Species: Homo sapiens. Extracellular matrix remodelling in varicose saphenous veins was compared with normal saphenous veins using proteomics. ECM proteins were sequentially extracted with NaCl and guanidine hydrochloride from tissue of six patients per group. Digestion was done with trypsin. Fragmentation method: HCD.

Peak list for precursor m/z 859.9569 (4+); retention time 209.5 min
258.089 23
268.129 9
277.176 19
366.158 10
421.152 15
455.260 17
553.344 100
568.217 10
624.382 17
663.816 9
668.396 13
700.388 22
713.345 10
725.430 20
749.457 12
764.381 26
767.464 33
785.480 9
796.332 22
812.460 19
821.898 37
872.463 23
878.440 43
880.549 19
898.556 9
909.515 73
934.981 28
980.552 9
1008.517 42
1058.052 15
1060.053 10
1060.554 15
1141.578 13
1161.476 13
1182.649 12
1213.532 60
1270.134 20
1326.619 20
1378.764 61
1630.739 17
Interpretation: VLLGTSLTIPC[Carbamidomethyl]YFIDPMHPVTTAPSTAPLAPR
Probability: 90%
Alternatives: none in contention
PTMs: carbamidomethylation on C11
Formula: C157H250N38O44S2
Calculated monoisotopic mass: 3435.7935 Da
Mass error: +1.5 ppm
Protein match: Aggrecan core protein (ACAN, P16112)
Protein's organism: Homo sapiens
Neutral mass: 3435.798 Da
Fragment assignments:
258.089 23 [internal PC[Carbamidomethyl]]
268.129 9 [?]
277.176 19 [y5^2]
366.158 10 [internal PMH]
421.152 15 [internal PC[Carbamidomethyl]Y]
455.260 17 [y9^2]
553.344 100 [y5]
568.217 10 [?]
624.382 17 [y6]
663.816 9 [?]
668.396 13 [?]
700.388 22 [?]
713.345 10 [?]
725.430 20 [y7]
749.457 12 [?]
764.381 26 [?]
767.464 33 [b8-H2O]
785.480 9 [b8]
796.332 22 [internal PC[Carbamidomethyl]YFID]
812.460 19 [y8]
821.898 37 [?]
872.463 23 [y17^2]
878.440 43 [?]
880.549 19 [b9-H2O]
898.556 9 [b9]
909.515 73 [y9]
934.981 28 [?]
980.552 9 [y10]
1008.517 42 [?]
1058.052 15 [?]
1060.053 10 [y20^2]
1060.554 15 [y20^2 M+1]
1141.578 13 [y21^2]
1161.476 13 [?]
1182.649 12 [y12]
1213.532 60 [?]
1270.134 20 [y23^2]
1326.619 20 [?]
1378.764 61 [y14]
1630.739 17 [?]